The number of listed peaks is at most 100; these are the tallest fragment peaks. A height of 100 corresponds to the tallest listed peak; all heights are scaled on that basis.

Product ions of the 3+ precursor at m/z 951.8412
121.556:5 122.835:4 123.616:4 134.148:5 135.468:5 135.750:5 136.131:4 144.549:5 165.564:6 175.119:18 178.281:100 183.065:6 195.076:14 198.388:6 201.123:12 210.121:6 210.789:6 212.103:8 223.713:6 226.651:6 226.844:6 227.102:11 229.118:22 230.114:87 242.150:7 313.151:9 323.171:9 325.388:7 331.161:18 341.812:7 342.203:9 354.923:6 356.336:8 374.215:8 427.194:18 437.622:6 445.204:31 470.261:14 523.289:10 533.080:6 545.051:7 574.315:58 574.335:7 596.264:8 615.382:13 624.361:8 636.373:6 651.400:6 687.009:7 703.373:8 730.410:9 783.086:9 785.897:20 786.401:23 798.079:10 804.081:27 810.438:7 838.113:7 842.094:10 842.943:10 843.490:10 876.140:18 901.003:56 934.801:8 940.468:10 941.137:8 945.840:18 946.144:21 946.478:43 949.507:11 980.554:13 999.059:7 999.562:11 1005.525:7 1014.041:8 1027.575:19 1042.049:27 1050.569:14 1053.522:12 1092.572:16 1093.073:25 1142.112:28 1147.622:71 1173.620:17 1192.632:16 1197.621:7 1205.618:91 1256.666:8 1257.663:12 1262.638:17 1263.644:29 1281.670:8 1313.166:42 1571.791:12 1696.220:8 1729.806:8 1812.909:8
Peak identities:
175.119,y1
201.123,a2
229.118,b2
342.203,b3
374.215,y3
470.261,b4
574.315,y10(2+)
703.373,y6
838.113,y24(3+)
901.003,y17(2+)
945.840,prec-H2O(3+)
999.059,y19(2+)
999.562,y19(2+) isotope
1027.575,y20(2+)
1050.569,y9
1053.522,b10
1142.112,y22(2+)
1147.622,y10
1192.632,y23(2+)
1256.666,y24(2+)
Plausible peptides:
- VEIQTDNGPVPGVISSIPPHLLTDAQR	90%
Formula: C125H205N35O41
Monoisotopic mass: 2852.5032 Da
Precursor error: -0.5 ppm
Explained intensity: 27%
Cleavages seen: 12 of 26
Species: Bacillus subtilis
Stretches of unproven order: V1-E2, D6-N7, P9-V10, P11-I17, P19-L21, L22-D24, A25-Q26

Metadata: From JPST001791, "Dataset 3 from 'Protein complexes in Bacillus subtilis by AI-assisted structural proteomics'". Origin (species): Bacillus subtilis subsp. subtilis str. 168. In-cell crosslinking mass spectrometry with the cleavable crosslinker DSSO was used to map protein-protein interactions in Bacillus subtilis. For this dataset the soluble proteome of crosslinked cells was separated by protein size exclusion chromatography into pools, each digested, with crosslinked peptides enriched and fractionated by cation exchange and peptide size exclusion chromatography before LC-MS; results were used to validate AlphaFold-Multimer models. The sample: strain: 168; material: cells, soluble proteome; treatment: in-cell crosslinking with DSSO; extract: crosslinked peptides enriched by cation exchange and size exclusion chromatography. The digesting enzyme was trypsin. Measurements were performed with Orbitrap Fusion Lumos as the instrument.